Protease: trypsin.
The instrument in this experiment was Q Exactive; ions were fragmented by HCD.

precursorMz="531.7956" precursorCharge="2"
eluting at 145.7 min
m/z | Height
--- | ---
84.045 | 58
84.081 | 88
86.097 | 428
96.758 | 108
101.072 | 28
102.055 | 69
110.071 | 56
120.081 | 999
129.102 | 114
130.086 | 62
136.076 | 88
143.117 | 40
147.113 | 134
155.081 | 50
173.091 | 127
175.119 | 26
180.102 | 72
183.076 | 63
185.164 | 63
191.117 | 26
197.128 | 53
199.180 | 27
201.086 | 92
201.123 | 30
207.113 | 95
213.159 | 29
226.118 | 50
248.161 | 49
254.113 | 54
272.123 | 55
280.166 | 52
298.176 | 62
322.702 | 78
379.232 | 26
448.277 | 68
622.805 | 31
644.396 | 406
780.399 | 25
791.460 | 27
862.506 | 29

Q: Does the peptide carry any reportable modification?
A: None to report.

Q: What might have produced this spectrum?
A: EAAFPVTVTK (prob. 99%)

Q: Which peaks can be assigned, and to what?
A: 84.045 [E-H2O immonium] | 84.081 [K-NH3 immonium] | 102.055 [a1+] | 120.081 [F immonium] | 129.102 [y1-H2O+] | 130.086 [y1-NH3+] | 147.113 [y1+] | 173.091 [a2+] | 183.076 [b2-H2O+] | 197.128 [internal PV] | 201.086 [b2+] | 201.123 [internal VT] | 248.161 [y2+] | 254.113 [b3-H2O+] | 272.123 [b3+] | 280.166 [internal PVT-H2O] | 298.176 [internal PVT] | 322.702 [y6++] | 448.277 [y4+] | 644.396 [y6+] | 791.460 [y7+] | 862.506 [y8+]

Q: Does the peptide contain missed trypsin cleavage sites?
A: No site was missed.

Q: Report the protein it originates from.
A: Nitric oxide synthase (TRIADDRAFT_19964, B3RI11, Trichoplax adhaerens), residues 972 to 981.